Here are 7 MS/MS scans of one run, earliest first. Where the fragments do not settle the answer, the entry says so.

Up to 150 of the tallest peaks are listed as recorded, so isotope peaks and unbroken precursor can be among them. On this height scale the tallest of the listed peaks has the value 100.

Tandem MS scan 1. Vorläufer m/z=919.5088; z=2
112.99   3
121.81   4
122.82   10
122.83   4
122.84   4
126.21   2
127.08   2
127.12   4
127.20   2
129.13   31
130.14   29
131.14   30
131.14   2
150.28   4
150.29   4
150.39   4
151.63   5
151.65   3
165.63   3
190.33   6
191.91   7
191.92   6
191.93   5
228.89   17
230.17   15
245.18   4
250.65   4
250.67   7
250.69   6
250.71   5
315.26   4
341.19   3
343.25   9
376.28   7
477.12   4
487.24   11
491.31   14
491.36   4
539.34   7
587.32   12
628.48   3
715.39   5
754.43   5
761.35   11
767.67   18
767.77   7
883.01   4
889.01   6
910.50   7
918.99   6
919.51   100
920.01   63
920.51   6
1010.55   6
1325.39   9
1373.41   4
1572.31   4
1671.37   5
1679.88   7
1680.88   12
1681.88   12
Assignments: 376.28 y1 | 539.34 y2 | 754.43 y4 | 1010.55 y7 | 343.25 b1 | 587.32 b3 | 715.39 b4 | 315.26 a1 | 910.50 precursor-H2O++ | 919.51 precursor++ | 230.17 cleaved tag | 127.12 tag reporter | 129.13 tag reporter | 130.14 tag reporter | 131.14 tag reporter | 131.14 tag reporter | 920.01 precursor++ 13C | 920.51 precursor++ 13C2
Interpretation: [+229.1629]-IEDQLGAQSQYK[+229.1629] 95%

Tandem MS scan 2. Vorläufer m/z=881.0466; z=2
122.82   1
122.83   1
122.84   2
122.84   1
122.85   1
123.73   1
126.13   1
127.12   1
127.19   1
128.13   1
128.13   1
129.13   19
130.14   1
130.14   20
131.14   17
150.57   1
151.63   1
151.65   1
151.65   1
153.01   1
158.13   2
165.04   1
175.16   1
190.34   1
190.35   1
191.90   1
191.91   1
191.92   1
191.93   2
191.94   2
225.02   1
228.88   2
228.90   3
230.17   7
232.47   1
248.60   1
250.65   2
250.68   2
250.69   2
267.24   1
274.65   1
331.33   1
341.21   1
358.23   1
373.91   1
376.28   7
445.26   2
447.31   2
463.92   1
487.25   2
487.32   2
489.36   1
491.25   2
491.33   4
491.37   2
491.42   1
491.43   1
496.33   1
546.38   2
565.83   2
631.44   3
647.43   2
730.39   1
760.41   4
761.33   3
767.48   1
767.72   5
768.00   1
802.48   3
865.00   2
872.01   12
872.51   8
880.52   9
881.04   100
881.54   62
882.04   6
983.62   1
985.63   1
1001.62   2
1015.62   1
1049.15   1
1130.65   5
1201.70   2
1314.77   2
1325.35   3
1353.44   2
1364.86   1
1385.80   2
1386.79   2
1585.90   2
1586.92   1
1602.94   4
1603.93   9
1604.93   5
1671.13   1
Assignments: 376.28 y1 | 447.31 y2 | 631.44 y4 | 1015.62 b5 | 1130.65 b6 | 565.83 b6++ | 1201.70 b7 | 1314.77 b8 | 1385.80 b9 | 881.04 precursor++ | 230.17 cleaved tag | 126.13 tag reporter | 127.12 tag reporter | 128.13 tag reporter | 128.13 tag reporter | 129.13 tag reporter | 130.14 tag reporter | 130.14 tag reporter | 131.14 tag reporter | 881.54 precursor++ 13C | 882.04 precursor++ 13C2 | 1386.79 b9 13C
Interpretation: [+229.1629]-GK[+229.1629]ELEDAIAK[+229.1629] 45%

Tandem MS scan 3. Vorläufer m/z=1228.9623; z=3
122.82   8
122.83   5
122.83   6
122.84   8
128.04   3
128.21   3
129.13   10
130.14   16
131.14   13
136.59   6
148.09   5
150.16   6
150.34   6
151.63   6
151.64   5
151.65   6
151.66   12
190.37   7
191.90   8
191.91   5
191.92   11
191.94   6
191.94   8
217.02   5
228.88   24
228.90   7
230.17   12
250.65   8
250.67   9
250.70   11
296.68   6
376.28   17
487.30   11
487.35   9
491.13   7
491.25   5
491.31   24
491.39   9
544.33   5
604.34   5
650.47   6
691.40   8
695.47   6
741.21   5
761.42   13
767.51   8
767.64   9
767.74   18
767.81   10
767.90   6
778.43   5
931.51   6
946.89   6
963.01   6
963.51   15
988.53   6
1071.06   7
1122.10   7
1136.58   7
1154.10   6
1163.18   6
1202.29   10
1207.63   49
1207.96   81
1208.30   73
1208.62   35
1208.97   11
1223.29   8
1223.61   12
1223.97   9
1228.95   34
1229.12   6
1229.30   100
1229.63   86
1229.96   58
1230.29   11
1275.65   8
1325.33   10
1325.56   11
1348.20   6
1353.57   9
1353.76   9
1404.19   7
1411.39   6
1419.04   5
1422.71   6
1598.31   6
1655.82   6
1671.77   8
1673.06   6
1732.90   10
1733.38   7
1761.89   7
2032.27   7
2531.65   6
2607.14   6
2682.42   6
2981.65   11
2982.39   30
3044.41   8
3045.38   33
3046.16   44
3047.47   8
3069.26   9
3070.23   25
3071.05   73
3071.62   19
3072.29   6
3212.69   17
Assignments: 376.28 y1 | 491.31 y2 | 963.01 y15++ | 1154.10 y19++ | 544.33 b3 | 691.40 b4 | 778.43 b5 | 1136.58 b9 | 1122.10 y19-CH4SO++ | 1207.63 precursor-CH4SO+++ | 1223.29 precursor-NH3+++ | 230.17 cleaved tag | 129.13 tag reporter | 130.14 tag reporter | 131.14 tag reporter | 1207.96 precursor-CH4SO+++ 13C | 1208.30 precursor-CH4SO+++ 13C2 | 1208.62 precursor-CH4SO+++ 13C3
Interpretation: [+229.1629]-SQVFSTAADNQPAVDIHVLQGERPM[+15.9949]AADDK[+229.1629] 90%

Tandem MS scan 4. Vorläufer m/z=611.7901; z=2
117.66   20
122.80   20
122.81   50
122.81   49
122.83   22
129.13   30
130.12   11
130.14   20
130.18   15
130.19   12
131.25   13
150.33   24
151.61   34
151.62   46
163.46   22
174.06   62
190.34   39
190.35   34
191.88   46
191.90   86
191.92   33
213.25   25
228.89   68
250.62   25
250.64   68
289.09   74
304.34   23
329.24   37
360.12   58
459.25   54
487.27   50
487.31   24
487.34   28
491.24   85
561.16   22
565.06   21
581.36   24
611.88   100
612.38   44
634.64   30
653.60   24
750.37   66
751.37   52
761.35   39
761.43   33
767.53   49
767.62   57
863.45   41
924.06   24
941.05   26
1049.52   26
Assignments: 459.25 y3 | 750.37 y5 | 863.45 y6 | 1049.52 y8 | 174.06 b1 | 289.09 b2 | 360.12 b3 | 129.13 tag reporter | 130.14 tag reporter | 751.37 y5 13C
Interpretation: [+42.0106]-MDAIYQHFR 60%

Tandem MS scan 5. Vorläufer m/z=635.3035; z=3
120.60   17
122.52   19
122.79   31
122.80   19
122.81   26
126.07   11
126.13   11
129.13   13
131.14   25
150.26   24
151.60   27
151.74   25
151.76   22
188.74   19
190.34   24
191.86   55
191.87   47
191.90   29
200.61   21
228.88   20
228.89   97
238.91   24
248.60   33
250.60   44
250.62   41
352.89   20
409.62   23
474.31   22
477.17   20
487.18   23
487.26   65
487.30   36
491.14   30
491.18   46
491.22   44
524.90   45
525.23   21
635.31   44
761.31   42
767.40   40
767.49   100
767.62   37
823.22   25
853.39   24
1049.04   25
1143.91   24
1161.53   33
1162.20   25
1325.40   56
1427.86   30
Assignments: -
Interpretation: no reliable match

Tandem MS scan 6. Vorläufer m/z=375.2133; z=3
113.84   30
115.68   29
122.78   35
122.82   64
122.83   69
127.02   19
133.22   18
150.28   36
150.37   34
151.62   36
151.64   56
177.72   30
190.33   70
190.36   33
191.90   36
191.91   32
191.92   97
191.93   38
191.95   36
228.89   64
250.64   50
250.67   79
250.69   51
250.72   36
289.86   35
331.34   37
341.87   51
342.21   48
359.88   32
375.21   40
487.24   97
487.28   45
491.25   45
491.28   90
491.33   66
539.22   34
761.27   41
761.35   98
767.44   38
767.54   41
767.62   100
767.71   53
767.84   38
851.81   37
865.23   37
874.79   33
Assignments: -
Interpretation: unidentified

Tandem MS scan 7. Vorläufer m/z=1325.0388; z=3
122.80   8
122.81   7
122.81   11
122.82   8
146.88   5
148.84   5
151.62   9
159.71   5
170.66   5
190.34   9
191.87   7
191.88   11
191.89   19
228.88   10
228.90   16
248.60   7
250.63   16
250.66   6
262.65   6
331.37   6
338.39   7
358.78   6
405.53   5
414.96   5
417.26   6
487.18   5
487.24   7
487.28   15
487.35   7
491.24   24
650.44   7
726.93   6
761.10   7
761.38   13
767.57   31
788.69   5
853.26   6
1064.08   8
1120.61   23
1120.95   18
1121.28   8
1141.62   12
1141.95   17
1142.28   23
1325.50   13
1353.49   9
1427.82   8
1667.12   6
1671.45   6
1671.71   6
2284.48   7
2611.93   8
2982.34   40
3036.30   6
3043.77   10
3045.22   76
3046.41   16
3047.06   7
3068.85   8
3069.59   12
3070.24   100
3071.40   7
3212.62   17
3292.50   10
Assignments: -
Interpretation: unassigned

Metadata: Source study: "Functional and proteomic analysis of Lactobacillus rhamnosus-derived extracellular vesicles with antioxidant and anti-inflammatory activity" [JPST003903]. Derived from Lacticaseibacillus rhamnosus. Vesicles lysed in 8 M urea, reduced with DTT, alkylated with iodoacetamide, trypsin digested, C18 desalted, TMT 6-plex labelled and pooled; nano-LC on PepMap C18 50 cm, 180 min gradient, Orbitrap Exploris 480. Sample conditions: strain: BS-Pro-8 (KCTC 15876BP); material: bacterial vesicles (extracellular vesicles and cell-derived vesicles, pooled); method: TMT 6-plex, nano-LC C18, Orbitrap Exploris 480; tmt channels: extracellular vesicles and cell-derived vesicles. The peptides come from proteins digested with trypsin. The data were collected using HCD fragmentation.